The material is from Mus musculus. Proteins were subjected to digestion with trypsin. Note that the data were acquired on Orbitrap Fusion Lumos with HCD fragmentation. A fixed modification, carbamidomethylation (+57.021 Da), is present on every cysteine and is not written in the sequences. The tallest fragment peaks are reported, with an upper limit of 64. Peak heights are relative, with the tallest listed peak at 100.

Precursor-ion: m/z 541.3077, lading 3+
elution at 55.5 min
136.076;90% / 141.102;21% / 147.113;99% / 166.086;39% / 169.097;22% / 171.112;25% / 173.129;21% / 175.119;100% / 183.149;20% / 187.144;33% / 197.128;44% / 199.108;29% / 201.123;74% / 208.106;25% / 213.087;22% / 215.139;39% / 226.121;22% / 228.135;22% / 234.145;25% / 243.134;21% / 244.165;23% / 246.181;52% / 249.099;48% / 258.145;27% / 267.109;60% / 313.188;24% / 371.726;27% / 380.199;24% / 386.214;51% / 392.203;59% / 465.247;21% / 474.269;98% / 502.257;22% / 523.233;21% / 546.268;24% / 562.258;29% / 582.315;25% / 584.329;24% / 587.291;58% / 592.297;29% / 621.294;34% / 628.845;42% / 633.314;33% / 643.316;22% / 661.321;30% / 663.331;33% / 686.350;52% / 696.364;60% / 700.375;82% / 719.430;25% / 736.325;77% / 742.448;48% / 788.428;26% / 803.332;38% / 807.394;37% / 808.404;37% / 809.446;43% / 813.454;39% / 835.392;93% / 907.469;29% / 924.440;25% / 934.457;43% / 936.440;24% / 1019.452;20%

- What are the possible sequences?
  DLKPQNILLSNPGGR - 99%

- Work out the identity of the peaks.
  y1 175.119, a2 201.123, y4 386.214, b5 582.315, y6 587.291, b6 696.364, y7 700.375, b7 809.446, y8 813.454